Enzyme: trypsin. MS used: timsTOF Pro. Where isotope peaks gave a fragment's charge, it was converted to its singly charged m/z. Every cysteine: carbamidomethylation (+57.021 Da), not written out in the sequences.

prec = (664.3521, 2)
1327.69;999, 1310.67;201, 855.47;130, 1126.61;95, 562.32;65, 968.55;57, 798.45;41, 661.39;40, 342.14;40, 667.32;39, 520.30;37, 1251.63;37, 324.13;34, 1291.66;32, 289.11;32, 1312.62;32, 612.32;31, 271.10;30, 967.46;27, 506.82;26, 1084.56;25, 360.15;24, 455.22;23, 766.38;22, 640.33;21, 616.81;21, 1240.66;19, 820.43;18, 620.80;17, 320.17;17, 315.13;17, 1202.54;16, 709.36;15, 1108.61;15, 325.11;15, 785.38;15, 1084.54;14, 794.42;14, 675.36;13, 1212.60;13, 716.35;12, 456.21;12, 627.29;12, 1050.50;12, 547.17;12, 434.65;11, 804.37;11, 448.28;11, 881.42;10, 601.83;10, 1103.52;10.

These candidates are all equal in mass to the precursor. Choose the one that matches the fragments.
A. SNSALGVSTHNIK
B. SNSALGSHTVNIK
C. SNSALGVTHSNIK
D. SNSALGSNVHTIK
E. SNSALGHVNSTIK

SNSALGHVNSTIK, candidate E. b and y ions matched in the spectrum: 9 for A, 8 for B, 8 for C, 9 for D and 14 for E.

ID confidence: secure
Peak identities: 271.10 [b3-H2O] | 289.11 [b3] | 342.14 [b4-H2O] | 360.15 [b4] | 448.28 [y4] | 455.22 [b5-H2O] | 456.21 [b5-NH3] | 520.30 [y10 2+] | 562.32 [y5] | 612.32 [y12-NH3 2+] | 661.39 [y6] | 667.32 [b7] | 766.38 [b8] | 798.45 [y7] | 855.47 [y8] | 967.46 [b10] | 968.55 [y9] | 1050.50 [b11-H2O] | 1108.61 [y11-H2O] | 1126.61 [y11] | 1240.66 [y12] | 1327.69 [precursor]